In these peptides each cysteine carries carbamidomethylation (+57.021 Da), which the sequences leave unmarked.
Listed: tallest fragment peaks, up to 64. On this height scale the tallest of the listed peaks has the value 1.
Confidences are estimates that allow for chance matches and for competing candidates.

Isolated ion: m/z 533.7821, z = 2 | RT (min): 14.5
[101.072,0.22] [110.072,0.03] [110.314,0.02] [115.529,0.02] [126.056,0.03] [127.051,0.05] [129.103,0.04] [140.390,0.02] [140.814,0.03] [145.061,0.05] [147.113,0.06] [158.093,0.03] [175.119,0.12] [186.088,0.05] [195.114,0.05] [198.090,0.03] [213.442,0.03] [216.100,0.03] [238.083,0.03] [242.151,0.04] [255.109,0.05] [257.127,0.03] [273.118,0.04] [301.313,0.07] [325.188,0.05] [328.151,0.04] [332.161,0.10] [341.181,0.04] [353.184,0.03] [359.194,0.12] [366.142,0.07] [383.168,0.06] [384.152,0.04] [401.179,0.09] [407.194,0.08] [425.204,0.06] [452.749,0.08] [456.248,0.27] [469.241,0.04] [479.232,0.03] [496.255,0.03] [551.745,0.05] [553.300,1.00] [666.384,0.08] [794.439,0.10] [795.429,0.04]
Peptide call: GSQGAIPPPDK (confident)
Formula: C46H75N13O16; Theoretical neutral mass: 1065.5455 Da; Matched intensity: 75%; Bonds covered: 7 of 10; From protein: Gremlin-1 (GREM1, O60565); Location: 28-38; Order not shown by the fragments: G1-S2, G4-A5, P9-D10
Labelled peaks:
mz,ion
553.30,y5
456.25,y4
101.07,immonium Q
359.19,y3
794.44,y8
401.18,b5
666.38,y6
407.19,int(PPPD)
452.75,y9-18^2+
147.11,y1
383.17,b5-18
195.11,int(PP)
255.11,b3-18
127.05,b2-18
145.06,b2
186.09,int(QG)
341.18,y3-18
242.15,int(GAI)
129.10,y1-18
273.12,b3
384.15,b5-17
158.09,int(QG-28)
496.26,b6-18
257.13,int(QGA)
198.09,int(SQ-18)
216.10,int(SQ)

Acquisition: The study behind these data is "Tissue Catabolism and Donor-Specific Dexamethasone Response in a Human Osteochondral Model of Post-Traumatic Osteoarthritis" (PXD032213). Taxonomy: Homo sapiens. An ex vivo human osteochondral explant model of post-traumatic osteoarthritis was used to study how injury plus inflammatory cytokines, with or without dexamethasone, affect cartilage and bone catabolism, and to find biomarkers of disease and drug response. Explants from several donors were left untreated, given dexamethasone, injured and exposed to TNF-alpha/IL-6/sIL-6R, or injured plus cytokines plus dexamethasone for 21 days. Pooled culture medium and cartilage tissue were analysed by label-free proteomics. Sample conditions: material: articular cartilage; clinical group: normal (Collins grade 0-1); treatment: no treatment; time: 21 days culture; medium: low-glucose phenol red-free DMEM. The enzyme used for digestion was trypsin. How were the spectra acquired? On Q Exactive HF-X, using HCD.